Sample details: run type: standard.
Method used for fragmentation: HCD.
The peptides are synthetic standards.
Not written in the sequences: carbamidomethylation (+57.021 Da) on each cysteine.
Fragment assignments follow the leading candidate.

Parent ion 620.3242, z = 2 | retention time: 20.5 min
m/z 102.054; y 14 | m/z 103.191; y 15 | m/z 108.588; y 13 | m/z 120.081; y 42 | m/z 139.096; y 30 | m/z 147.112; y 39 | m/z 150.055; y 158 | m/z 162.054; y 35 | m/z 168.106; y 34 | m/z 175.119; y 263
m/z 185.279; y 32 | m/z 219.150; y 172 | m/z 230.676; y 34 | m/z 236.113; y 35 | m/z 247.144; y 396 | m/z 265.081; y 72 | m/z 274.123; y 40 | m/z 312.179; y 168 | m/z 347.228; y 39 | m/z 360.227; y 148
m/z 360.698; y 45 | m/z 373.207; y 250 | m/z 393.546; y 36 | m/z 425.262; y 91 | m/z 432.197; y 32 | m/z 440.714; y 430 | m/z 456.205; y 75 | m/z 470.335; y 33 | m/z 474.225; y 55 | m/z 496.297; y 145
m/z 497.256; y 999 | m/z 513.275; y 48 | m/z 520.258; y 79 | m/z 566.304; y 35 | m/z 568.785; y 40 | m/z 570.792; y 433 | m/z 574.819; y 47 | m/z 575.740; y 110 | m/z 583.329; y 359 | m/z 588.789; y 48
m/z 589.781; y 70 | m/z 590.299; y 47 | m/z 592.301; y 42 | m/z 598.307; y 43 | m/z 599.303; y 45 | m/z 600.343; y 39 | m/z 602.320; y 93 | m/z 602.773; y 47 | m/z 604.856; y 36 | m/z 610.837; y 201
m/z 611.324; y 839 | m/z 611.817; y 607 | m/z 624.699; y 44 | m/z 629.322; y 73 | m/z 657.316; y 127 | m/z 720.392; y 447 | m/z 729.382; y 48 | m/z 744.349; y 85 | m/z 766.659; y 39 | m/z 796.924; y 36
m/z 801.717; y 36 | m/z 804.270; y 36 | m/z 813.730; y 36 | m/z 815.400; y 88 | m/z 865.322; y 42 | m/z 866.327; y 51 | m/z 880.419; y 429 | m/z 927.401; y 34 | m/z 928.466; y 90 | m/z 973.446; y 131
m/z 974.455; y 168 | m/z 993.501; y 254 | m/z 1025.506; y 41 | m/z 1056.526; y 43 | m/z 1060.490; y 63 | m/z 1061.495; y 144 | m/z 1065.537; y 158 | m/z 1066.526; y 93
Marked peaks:
120.081  immonium F
175.119  y1
219.150  a2
247.144  b2
274.123  internal-IC
312.179  y2
360.227  b3
360.698  y6(2+)
425.262  y3
432.197  y7-NH3(2+)
440.714  y7(2+)
496.297  y4
497.256  y8(2+)
520.258  b4
566.304  y5-NH3
570.792  y9(2+)
583.329  y5
611.324  p-H2O(2+)
611.817  p-NH3(2+)
629.322  a5
657.316  b5
720.392  y6
744.349  b6
880.419  y7
928.466  b8
993.501  y8
1065.537  b9
Assignment: VFICHSALHR - 99%
Monoisotopic mass: 1238.6342 Da; Mass error: -0.3 ppm; Intensity explained: 69%; Backbone bonds with an ion: 9 of 9